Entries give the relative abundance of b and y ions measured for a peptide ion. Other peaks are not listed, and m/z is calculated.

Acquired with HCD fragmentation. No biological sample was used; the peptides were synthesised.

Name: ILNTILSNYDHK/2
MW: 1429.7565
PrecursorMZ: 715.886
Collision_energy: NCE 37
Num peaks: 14
147.113 12 y1
227.175 62 b2
284.172 97 y2
341.218 19 b3
399.199 21 y3
442.266 23 b4
562.262 20 y4
676.305 20 y5
763.337 66 y6
876.421 100 y7
989.505 30 y8
1090.553 19 y9
1204.596 26 y10
1317.680 5 y11

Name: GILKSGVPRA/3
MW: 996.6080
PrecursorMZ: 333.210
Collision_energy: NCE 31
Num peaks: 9
171.113 8 b2
172.108 9 y3²⁺
246.156 9 y2
343.209 82 y3
357.716 9 y7²⁺
499.299 20 y5
556.345 11 b6
586.331 100 y6
714.426 4 y7

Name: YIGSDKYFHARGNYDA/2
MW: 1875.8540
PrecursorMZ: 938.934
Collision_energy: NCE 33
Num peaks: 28
277.155 42 b2
334.176 17 b3
421.208 4 b4
536.235 15 b5
607.273 6 y10²⁺
664.330 17 b6
669.833 6 b11²⁺
671.320 32 y11²⁺
695.311 26 y6
728.834 11 y12²⁺
755.365 19 b13²⁺
766.348 51 y7
772.350 11 y13²⁺
800.861 72 y14²⁺
827.393 25 b7
836.897 11 b14²⁺
857.403 32 y15²⁺
894.410 40 b15²⁺
903.407 100 y8
974.462 13 b8
1050.475 98 y9
1111.521 9 b9
1182.558 6 b10
1213.538 89 y10
1341.633 28 y11
1456.660 13 y12
1543.692 6 y13
1600.714 36 y14

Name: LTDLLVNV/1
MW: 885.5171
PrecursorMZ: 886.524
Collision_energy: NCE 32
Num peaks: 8
215.139 8 b2
232.129 14 y2
330.166 100 b3
331.198 4 y3
443.250 93 b4
556.334 34 b5
655.403 10 b6
769.445 3 b7

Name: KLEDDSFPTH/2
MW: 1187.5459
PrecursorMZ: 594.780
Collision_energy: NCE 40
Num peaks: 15
156.077 100 y1
242.186 4 b2
257.124 19 y2
354.177 56 y3
371.229 3 b3
486.256 3 b4
501.246 5 y4
588.278 3 y5
601.283 2 b5
688.315 3 b6
703.305 2 y6
818.332 3 y7
835.383 5 b7
947.374 3 y8
1060.458 2 y9

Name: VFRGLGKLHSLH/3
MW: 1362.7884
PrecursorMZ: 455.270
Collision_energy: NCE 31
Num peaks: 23
156.077 100 y1
202.126 7 b3²⁺
247.130 29 y4²⁺
269.161 12 y2
303.672 17 y5²⁺
356.193 18 y3
367.719 4 y6²⁺
379.737 8 b7²⁺
396.230 2 y7²⁺
403.245 3 b3
436.279 18 b8²⁺
460.267 1 b4
481.283 2 y9²⁺
493.252 26 y4
504.809 15 b9²⁺
548.325 7 b10²⁺
573.351 7 b5
604.867 14 b11²⁺
606.336 9 y5
630.372 12 b6
632.867 7 y11²⁺
758.467 20 b7
871.551 4 b8

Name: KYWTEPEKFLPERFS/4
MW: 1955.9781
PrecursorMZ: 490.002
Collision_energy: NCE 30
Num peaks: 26
106.050 22 y1
253.118 3 y2
292.166 7 b2
318.161 55 y5²⁺
374.703 1 y6²⁺
409.219 13 y3
417.224 42 y10³⁺
460.238 2 y11³⁺
478.245 11 b3
512.285 17 y8²⁺
538.262 21 y4
568.963 1 b13³⁺
576.806 6 y9²⁺
579.293 32 b4
605.301 17 b9²⁺
625.332 100 y10²⁺
635.315 99 y5
661.843 5 b10²⁺
689.854 1 y11²⁺
708.335 12 b5
748.399 15 y6
895.467 17 y7
934.430 3 b7
1023.562 5 y8
1062.526 2 b8
1152.605 1 y9

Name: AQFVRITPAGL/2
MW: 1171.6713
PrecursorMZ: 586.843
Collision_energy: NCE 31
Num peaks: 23
132.102 29 y1
189.123 59 y2
200.103 76 b2
260.160 8 y3
301.674 1 b5²⁺
347.171 14 b3
357.213 96 y4
358.216 11 b6²⁺
364.227 1 y7²⁺
408.740 11 b7²⁺
446.240 1 b4
457.266 12 b8²⁺
458.261 12 y5
492.785 6 b9²⁺
521.296 6 b10²⁺
602.341 13 b5
715.425 14 b6
727.446 17 y7
816.473 97 b7
826.515 26 y8
973.583 100 y9
984.562 51 b9
1041.584 34 b10

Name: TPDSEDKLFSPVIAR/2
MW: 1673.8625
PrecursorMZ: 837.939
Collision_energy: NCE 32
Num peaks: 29
175.119 18 y1
199.108 12 b2
246.156 11 y2
314.135 13 b3
359.240 5 y3
401.167 11 b4
515.824 4 y9²⁺
530.209 10 b5
555.361 33 y5
573.338 3 y10²⁺
642.393 50 y6
645.236 21 b6
681.375 29 y12²⁺
738.888 17 y13²⁺
773.331 20 b7
787.415 52 y14²⁺
789.462 100 y7
886.415 17 b8
902.546 74 y8
1030.641 38 y9
1033.484 9 b9
1120.516 5 b10
1145.668 35 y10
1274.710 10 y11
1316.637 2 b12
1361.742 13 y12
1429.721 2 b13
1476.769 16 y13
1500.758 2 b14

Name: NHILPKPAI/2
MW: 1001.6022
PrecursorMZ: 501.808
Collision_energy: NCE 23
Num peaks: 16
132.102 2 y1
203.139 1 y2
252.109 100 b2
300.192 45 y3
365.193 58 b3
400.742 9 b7²⁺
428.287 4 y4
436.261 28 b8²⁺
444.787 24 y8²⁺
478.277 47 b4
525.340 51 y5
575.330 2 b5
638.424 59 y6
703.425 14 b6
751.508 73 y7
871.515 2 b8

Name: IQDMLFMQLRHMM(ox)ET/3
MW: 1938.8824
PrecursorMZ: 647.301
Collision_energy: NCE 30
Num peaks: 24
120.066 9 y1
242.150 62 b2
249.108 2 y2
357.177 28 b3
396.144 9 y3
488.217 9 b4
527.184 6 y4
531.247 2 y8²⁺
596.767 12 y9²⁺
601.301 2 b5
664.243 11 y5
670.301 36 y10²⁺
707.360 2 b11²⁺
726.843 30 y11²⁺
792.364 27 y12²⁺
820.344 17 y6
849.877 100 y13²⁺
879.410 4 b7
913.906 46 y14²⁺
933.428 13 y7
1061.487 17 y8
1192.527 20 y9
1339.596 16 y10
1452.680 2 y11